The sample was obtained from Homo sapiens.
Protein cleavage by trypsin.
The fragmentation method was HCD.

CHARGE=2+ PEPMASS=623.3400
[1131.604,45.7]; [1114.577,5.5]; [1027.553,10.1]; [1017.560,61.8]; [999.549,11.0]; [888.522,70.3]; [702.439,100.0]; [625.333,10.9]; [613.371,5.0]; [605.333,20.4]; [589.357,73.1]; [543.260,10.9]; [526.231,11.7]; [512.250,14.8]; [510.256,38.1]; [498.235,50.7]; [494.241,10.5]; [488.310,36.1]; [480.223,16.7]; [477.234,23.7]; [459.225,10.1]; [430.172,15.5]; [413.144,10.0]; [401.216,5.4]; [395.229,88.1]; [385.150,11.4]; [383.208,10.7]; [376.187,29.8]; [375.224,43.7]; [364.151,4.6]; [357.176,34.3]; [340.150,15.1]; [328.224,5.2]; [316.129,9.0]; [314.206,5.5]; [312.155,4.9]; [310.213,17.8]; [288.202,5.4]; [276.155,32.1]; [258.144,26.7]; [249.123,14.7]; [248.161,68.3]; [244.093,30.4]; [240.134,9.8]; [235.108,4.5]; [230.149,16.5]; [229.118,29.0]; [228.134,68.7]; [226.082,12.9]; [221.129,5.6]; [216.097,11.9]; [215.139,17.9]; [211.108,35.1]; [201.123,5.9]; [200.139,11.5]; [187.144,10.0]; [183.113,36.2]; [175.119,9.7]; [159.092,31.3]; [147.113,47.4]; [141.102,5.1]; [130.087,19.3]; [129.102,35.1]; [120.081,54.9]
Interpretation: INEWLTLVEK with an M+1 precursor
Estimated confidence: 0.90
Other contenders: none found
Mods: none
Share of listed intensity explained: 63%
Backbone bonds with an ion: 9 of 9
Source protein: Cytoplasmic dynein 1 heavy chain 1 (DYNC1H1, Q14204)
Species: Homo sapiens
Measured neutral mass: 1244.665 Da (M+1 peak)
Residues the ladder does not order: none
Peak labels: 129.10 [y1-H2O] | 130.09 [y1-NH3] | 147.11 [y1] | 159.09 [immonium W] | 187.14 [int LT-CO] | 200.14 [a2] | 201.12 [int VE-CO] | 211.11 [b2-NH3] | 215.14 [int LT] | 216.10 [int NE-CO] | 226.08 [int NE-H2O] | 228.13 [b2] | 229.12 [int VE] | 244.09 [int NE] | 258.14 [y2-H2O] | 276.16 [y2] | 310.21 [int LTL-H2O] | 314.21 [int TLV] | 316.13 [int EW] | 328.22 [int LTL] | 340.15 [b3-NH3] | 357.18 [b3] | 375.22 [y3] | 383.21 [int WLT-H2O] | 401.22 [int WLT] | 430.17 [int NEW] | 488.31 [y4] | 526.23 [b4-NH3] | 543.26 [b4] | 589.36 [y5] | 702.44 [y6] | 888.52 [y7] | 999.55 [y8-H2O] | 1017.56 [y8] | 1114.58 [y9-NH3] | 1131.60 [y9]